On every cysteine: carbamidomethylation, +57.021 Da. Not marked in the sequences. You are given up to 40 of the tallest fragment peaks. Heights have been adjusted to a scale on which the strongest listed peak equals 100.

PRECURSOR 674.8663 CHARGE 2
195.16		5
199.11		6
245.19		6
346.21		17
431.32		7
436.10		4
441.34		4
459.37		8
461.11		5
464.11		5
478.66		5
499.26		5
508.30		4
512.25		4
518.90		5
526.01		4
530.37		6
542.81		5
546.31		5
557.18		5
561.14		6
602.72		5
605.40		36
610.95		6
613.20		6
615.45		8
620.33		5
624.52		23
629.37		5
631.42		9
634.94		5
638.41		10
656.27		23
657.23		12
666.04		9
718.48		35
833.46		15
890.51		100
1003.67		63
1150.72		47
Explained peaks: 508.30 is y4, 605.40 is y5, 718.48 is y6, 833.46 is y7, 890.51 is y8, 1003.67 is y9, 1150.72 is y10, 624.52 is y11++, 199.11 is b2, 346.21 is b3, 459.37 is b4, 631.42 is b6, 615.45 is y11-H2O++, 441.34 is b4-H2O, 431.32 is a4, 666.04 is prec-H2O++
Putative IDs:
* TPFLGDLPYIGR | 99%
Modifications: none
Matched intensity: 72%
Observed mass: 1347.718 Da
Stretches of unproven order: Y9-R12

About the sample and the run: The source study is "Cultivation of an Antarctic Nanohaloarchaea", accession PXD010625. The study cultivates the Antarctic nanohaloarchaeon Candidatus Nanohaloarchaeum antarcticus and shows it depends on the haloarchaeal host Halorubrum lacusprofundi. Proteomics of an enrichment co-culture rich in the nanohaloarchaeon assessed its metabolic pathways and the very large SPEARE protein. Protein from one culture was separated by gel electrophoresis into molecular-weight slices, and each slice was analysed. The sample: run type: fraction series; organism: Candidatus Nanohaloarchaeum antarcticus with Halorubrum lacusprofundi (enrichment co-culture); material: cells (whole cell protein extract); extract: SDS-PAGE gel slice, in-gel trypsin digest; fraction: gel slice above 315 kDa. Proteolysis was carried out with trypsin. The spectra were recorded on Orbitrap Fusion Lumos. Fragment masses are of low resolution, good to about 0.5 m/z.